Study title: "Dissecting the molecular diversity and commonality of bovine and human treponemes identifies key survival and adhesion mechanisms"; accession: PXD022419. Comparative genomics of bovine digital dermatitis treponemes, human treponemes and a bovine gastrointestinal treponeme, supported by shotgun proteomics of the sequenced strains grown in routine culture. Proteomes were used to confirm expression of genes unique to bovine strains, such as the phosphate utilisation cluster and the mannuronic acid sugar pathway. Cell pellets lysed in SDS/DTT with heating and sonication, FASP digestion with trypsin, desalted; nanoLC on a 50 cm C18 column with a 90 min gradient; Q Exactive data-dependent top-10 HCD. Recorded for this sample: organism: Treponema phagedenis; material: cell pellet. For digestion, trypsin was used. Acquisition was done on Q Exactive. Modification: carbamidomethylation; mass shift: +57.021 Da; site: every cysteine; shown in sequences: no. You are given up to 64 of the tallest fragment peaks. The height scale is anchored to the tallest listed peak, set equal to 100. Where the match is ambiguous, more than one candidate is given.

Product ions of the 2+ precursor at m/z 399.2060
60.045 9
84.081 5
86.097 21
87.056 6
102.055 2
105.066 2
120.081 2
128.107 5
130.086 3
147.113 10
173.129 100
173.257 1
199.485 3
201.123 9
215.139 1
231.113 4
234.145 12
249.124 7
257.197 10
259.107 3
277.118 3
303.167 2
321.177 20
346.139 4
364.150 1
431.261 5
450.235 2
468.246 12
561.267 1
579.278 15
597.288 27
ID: SIEFSSK
Match probability: 0.99
Molecular formula: C35H56N8O13
Theoretical neutral mass: 796.3967 Da
Precursor error: +1.0 ppm
Intensity explained: 88%
Protein match: Pyridine nucleotide-disulfide oxidoreductase (FUT82_17000, A0A0B7GSM5)
Residues: 89-95
Observed mass: 796.397 Da
Explained peaks:
m/z 60.045: a1
m/z 84.081: Imm-K-NH3
m/z 86.097: Imm-L/I
m/z 102.055: Imm-E
m/z 120.081: Imm-F
m/z 130.086: y1-NH3
m/z 147.113: y1
m/z 173.129: a2
m/z 201.123: b2
m/z 234.145: y2
m/z 249.124: internal EF-CO
m/z 259.107: internal EF-H2O
m/z 277.118: internal EF
m/z 303.167: y3-H2O
m/z 321.177: y3
m/z 346.139: internal EFS-H2O
m/z 364.150: internal EFS
m/z 450.235: y4-H2O
m/z 468.246: y4
m/z 579.278: y5-H2O
m/z 597.288: y5